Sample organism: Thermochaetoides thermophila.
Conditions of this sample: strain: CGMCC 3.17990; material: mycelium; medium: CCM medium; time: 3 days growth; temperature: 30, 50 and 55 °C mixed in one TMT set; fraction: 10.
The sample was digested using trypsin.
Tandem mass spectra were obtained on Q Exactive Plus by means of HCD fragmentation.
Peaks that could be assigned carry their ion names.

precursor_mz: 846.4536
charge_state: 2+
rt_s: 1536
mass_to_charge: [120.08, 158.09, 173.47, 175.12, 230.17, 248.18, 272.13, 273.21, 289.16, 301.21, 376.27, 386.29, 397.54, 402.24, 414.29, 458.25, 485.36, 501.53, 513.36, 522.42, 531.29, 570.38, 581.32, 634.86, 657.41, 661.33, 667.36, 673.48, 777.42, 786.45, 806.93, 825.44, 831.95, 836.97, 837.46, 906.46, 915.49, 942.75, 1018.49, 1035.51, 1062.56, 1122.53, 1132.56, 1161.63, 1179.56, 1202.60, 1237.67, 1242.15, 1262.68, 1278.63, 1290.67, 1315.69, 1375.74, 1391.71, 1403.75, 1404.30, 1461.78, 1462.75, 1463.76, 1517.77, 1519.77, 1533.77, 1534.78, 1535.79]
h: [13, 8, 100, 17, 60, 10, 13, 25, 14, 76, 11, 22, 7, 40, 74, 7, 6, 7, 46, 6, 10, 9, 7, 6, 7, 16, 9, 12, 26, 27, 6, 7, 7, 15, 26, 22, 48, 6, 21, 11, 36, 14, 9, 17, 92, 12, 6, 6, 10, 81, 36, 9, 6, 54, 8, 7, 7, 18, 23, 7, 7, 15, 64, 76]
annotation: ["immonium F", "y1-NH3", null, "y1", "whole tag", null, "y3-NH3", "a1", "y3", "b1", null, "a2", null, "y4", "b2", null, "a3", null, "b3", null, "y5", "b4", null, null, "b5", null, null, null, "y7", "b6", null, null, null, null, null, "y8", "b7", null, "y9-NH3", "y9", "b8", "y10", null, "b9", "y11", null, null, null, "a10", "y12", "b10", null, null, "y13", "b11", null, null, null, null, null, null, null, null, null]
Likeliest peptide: [TMT6plex]-AIVGSEEFVEIGGR
Confidence: 90%
Theoretical neutral mass: 1690.9093 Da
Mass error: -9.8 ppm
Bond coverage: 12 of 13
Source protein: Septin-type G domain-containing protein (CTHT_0011000, G0S0R8)
Taxon: Chaetomium thermophilum